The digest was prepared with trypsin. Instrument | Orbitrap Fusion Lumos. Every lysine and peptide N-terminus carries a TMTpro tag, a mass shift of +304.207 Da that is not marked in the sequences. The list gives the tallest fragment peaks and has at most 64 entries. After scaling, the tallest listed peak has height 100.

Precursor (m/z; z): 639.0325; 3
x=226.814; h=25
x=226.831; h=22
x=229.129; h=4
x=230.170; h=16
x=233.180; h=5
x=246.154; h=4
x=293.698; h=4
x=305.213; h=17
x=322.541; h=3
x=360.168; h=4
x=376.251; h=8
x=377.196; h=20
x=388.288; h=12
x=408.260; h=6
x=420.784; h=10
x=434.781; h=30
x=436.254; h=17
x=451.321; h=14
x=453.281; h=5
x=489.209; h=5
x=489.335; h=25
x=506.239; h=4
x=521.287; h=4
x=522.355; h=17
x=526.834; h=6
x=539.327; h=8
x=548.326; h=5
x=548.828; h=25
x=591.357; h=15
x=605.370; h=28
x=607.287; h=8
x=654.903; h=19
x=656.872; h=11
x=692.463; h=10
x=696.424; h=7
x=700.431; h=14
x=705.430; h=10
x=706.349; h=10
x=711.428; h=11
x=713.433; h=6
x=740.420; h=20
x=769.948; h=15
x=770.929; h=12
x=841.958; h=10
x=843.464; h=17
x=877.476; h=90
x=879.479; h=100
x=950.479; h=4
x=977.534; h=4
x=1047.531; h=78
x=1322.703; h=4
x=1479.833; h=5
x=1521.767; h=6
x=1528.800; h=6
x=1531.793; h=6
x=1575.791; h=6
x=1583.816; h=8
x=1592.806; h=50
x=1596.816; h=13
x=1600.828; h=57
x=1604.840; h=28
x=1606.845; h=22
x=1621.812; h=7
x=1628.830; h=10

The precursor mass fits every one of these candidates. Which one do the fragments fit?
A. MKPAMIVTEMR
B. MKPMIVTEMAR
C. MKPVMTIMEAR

Select B (MKPMIVTEMAR). Matched b and y ions stand at 6 for A, 16 for B and 9 for C.

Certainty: 0.99
Explained peaks:
229.13 → y2-NH3
246.15 → y2
305.21 → whole tag
360.17 → y3-NH3
377.20 → y3
408.26 → a1
434.78 → b2(2+)
436.25 → b1
489.21 → y4-NH3
506.24 → y4
548.83 → b4(2+)
605.37 → b5(2+)
607.29 → y5
654.90 → b6(2+)
696.42 → b7-H2O(2+)
705.43 → b7(2+)
706.35 → y6
740.42 → y10(2+)
769.95 → b8(2+)
950.48 → y8
1047.53 → y9
1479.83 → y10